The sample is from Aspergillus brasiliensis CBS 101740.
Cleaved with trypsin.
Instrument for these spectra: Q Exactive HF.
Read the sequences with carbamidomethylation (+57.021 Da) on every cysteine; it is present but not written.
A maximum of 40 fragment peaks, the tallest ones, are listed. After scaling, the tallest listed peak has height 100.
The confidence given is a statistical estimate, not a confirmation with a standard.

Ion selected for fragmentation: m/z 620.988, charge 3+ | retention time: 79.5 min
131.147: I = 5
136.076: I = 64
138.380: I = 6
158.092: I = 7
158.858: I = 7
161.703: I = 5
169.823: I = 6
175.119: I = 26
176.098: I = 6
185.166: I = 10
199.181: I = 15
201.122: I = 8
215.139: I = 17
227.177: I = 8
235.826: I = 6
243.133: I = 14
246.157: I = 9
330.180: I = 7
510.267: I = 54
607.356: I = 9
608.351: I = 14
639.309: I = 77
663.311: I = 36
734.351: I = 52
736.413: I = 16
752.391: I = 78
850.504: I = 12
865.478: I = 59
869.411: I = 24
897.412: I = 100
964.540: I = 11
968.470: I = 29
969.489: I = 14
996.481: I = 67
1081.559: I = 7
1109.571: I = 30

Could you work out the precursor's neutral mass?
1859.942 Da, found by subtracting 1.00728 from the m/z and multiplying the difference by 3.

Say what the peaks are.
175.119  y1
246.157  y2
510.267  y4
639.309  y5
752.391  y6
865.478  y7
964.540  y8
663.311  b5
734.351  b6
897.412  b7
996.481  b8
1109.571  b9
158.092  y1-17
330.180  y3-17
869.411  a7
199.181  int LL-28
215.139  int LE-28
227.177  int LL
243.133  int LE
136.076  Imm-Y

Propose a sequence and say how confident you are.
DRYLDAYVLLEYTAR
Reliability: confident, 99%

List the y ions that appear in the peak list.
y1, y2, y4, y5, y6, y7 and y8.

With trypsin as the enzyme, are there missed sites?
Missed after R2; count 1.

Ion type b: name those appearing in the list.
b5, b6, b7, b8 and b9.

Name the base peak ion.
The peak at m/z 897.412 is b7: the first 7 residues (DRYLDAY), charge 1+.